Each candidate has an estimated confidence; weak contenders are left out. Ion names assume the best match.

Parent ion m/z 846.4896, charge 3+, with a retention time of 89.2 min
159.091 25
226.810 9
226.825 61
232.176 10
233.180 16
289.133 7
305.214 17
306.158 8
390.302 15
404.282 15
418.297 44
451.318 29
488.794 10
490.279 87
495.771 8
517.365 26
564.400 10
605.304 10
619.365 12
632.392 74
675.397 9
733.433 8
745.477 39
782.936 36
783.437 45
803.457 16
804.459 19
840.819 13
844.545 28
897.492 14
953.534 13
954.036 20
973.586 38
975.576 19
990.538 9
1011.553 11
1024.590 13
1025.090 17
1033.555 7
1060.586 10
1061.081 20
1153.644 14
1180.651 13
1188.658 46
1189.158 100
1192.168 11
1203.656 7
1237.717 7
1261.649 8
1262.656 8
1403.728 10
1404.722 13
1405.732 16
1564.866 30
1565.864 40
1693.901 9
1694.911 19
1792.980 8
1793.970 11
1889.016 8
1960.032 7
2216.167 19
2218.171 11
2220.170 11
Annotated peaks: 306.158 y2, 490.279 y4, 605.304 y5, 1237.717 y8, 619.365 y8++, 1564.866 y11, 782.936 y11++, 1693.901 y12, 1792.980 y13, 953.534 y14++, 1060.586 y16++, 418.297 b1, 517.365 b2, 632.392 b3, 745.477 b4, 844.545 b5, 973.586 b6, 1024.590 b13++, 289.133 y2-NH3, 1889.016 y14-NH3, 390.302 a1, 305.214 tag ion, 783.437 y11++ isotope, 954.036 y14++ isotope, 1025.090 b13++ isotope, 1061.081 y16++ isotope, 1565.864 y11 isotope, 1694.911 y12 isotope, 1793.970 y13 isotope
Candidate sequences: {"[TMTpro]-LVDIVEPTEK[TMTpro]TVDALMR": "99%"}
Modifications: a TMTpro tag on the N-terminus and a TMTpro tag on K10; Calculated mass: 2536.4432 Da; Error: +1.5 ppm; Precursor neutral mass: 2536.447 Da; Order not shown by the fragments: P7-E9, K10-V12, A14-L15, M16-R17

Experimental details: Enzymatic digestion was performed using trypsin. The data come from Orbitrap Fusion Lumos.